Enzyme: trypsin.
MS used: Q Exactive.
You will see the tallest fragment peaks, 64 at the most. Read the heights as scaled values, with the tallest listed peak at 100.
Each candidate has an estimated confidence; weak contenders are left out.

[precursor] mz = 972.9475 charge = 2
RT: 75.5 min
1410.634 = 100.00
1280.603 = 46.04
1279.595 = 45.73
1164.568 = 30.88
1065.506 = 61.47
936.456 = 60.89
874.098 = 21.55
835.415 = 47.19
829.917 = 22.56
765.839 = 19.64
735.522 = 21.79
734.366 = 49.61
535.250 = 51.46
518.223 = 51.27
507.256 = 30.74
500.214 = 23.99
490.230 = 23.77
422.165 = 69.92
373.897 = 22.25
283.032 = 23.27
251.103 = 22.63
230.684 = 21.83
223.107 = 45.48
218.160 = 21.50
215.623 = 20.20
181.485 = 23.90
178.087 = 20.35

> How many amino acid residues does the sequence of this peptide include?
It has 19 residues.

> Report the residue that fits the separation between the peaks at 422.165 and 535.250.
The spacing comes out at 113.085. That corresponds to leucine or isoleucine (L/I), residue mass 113.084.

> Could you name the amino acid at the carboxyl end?
K, lysine.

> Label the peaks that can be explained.
a2 at 223.107; b2 at 251.103; b4 at 422.165; a5 at 507.256; b5-NH3 at 518.223; b5 at 535.250; y8 at 734.366; y9 at 835.415; y10 at 936.456; y11 at 1065.506; y12 at 1164.568; y13 at 1279.595; y13 isotope at 1280.603; y14 at 1410.634

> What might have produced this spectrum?
SYGNIMDVETTGASAETAK
Assignment confidence: 0.99

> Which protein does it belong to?
Lysozyme g (lys, B2RFG5), residues 2 to 20.

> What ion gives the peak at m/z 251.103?
It is b2 at m/z 251.103: the first 2 residues (SY), charge 1+.

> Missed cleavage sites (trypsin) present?
No missed cleavages.